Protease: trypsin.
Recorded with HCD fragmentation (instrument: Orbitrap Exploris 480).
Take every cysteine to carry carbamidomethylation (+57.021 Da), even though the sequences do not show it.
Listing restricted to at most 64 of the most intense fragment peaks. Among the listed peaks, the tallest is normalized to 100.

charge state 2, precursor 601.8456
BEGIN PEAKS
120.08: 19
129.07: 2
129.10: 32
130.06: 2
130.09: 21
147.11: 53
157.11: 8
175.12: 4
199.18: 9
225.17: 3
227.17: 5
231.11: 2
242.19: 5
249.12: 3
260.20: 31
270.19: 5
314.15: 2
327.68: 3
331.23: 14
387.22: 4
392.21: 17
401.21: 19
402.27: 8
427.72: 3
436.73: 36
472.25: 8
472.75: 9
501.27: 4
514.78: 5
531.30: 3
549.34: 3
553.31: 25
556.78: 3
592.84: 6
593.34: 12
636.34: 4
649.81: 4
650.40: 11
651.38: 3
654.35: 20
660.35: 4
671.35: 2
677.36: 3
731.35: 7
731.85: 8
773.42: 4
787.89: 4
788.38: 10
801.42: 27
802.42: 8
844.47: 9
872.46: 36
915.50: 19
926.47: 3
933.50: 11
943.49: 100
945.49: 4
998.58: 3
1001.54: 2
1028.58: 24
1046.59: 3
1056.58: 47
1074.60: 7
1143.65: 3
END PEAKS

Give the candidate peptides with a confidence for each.
RIPADTFAALK
How sure: very high

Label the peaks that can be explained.
F immonium 120.08; y1-18 129.10; y1-17 130.09; y1 147.11; int TF-18 231.11; int TF 249.12; y2 260.20; b2 270.19; b6(2+) 327.68; y3 331.23; b7-18(2+) 392.21; b7(2+) 401.21; y4 402.27; b8-18(2+) 427.72; b8(2+) 436.73; b9(2+) 472.25; b9(2+) iso1 472.75; y5 549.34; b5 553.31; precursor-18(2+) 592.84; precursor-17(2+) 593.34; b6-18 636.34; b6 654.35; b7 801.42; a8 844.47; b8 872.46; a9 915.50; b9-17 926.47; y9 933.50; b9 943.49; y10-18 1028.58; y10 1046.59; b10 1056.58

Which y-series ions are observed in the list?
y1, y2, y3, y4, y5, y9 and y10.